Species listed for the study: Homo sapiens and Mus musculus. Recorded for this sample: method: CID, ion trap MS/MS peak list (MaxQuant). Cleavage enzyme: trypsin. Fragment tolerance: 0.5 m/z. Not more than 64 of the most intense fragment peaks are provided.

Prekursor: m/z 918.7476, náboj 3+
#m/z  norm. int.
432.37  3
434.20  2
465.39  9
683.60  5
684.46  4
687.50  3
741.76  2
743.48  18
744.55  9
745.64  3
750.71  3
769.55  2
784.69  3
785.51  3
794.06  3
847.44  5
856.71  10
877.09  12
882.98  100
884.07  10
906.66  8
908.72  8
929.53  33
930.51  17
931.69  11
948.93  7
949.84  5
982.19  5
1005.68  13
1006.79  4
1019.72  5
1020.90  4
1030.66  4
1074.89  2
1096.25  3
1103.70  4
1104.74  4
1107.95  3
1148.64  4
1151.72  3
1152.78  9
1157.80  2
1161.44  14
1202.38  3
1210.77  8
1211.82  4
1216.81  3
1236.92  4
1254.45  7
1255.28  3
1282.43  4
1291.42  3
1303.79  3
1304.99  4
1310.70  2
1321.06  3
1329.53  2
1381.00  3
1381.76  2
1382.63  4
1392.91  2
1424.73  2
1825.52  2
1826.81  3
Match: [Carbamyl]-AGYVDFENGQWATDDIPDDLNSIR [long shot]
Identified fragments:
434.20 b4+
465.39 y8++
687.50 y12++
741.76 b13++
856.71 b15++
908.72 y16++
929.53 y8+
930.51 y8+ isotope
1019.72 b18++
1103.70 y19++
1161.44 y20++
1210.77 y21++
1310.70 b11+
1825.52 b16+